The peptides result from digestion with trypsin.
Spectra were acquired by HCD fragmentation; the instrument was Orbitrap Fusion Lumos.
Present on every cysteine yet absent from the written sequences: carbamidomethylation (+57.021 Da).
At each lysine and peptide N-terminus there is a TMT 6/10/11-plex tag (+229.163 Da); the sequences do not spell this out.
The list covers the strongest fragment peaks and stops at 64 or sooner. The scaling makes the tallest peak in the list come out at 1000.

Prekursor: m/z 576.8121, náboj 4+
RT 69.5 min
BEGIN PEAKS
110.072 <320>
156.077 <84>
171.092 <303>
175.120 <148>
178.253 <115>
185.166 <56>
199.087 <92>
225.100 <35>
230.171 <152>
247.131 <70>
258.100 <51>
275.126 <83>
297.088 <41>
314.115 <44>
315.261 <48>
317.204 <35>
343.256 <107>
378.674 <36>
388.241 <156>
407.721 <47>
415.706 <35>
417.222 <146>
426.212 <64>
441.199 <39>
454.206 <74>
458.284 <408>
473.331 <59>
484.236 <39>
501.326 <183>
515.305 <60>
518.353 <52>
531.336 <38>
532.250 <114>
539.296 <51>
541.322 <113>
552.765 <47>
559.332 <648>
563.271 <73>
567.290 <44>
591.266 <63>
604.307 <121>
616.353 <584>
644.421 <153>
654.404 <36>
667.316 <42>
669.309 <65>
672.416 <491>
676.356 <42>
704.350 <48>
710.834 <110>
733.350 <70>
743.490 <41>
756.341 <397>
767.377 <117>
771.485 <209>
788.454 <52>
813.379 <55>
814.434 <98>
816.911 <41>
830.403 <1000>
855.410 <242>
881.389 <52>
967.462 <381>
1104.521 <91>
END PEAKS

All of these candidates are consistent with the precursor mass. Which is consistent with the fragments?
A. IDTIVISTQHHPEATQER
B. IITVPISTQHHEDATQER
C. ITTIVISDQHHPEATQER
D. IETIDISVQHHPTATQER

The peptide is IDTIVISTQHHPEATQER (A).

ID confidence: very strong
Peak labels:
830.403: y7
559.332: b3
672.416: b4
458.284: b2
967.462: y8
110.072: imm H
771.485: b5
644.421: a4
230.171: tag ion
175.120: y1
604.307: y5
767.377: y13^2
541.322: b3-H2O
710.834: y12^2
343.256: b1
1104.521: y9
275.126: internal HH
454.206: internal STQH
247.131: internal HH-CO
733.350: y6
813.379: y7-NH3
315.261: a1
552.765: y9^2
667.316: y11^2
816.911: y14^2
743.490: a5
484.236: y8^2
531.336: a3
654.404: b4-H2O
415.706: y7^2